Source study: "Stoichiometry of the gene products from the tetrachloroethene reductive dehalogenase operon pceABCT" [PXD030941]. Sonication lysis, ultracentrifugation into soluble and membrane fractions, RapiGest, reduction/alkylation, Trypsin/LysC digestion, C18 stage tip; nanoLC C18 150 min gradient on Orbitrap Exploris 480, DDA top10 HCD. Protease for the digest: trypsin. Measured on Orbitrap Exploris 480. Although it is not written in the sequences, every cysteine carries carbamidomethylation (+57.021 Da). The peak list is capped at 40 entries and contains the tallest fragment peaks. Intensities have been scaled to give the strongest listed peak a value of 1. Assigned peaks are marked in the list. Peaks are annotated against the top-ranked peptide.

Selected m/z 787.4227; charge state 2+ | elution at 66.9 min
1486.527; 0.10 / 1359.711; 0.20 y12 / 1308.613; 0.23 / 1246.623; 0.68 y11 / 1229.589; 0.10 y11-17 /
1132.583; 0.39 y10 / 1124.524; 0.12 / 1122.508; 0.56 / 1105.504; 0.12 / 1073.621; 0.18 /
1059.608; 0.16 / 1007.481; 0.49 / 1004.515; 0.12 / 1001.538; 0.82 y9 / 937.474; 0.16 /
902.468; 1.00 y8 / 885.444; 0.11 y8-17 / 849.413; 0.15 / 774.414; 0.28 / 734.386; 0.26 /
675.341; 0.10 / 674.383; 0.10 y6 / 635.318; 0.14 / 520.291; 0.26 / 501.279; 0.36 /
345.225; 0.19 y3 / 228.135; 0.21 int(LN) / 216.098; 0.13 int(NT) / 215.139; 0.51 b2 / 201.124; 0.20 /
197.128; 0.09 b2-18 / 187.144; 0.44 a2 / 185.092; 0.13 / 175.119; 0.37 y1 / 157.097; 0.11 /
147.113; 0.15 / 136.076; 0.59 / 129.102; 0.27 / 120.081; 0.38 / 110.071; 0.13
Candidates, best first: {"TLLNMVNNTIDVAR": "very high, 99%"}
Elemental formula: C66H116N20O22S
Explained intensity: 48%
Neutral mass: 1572.831 Da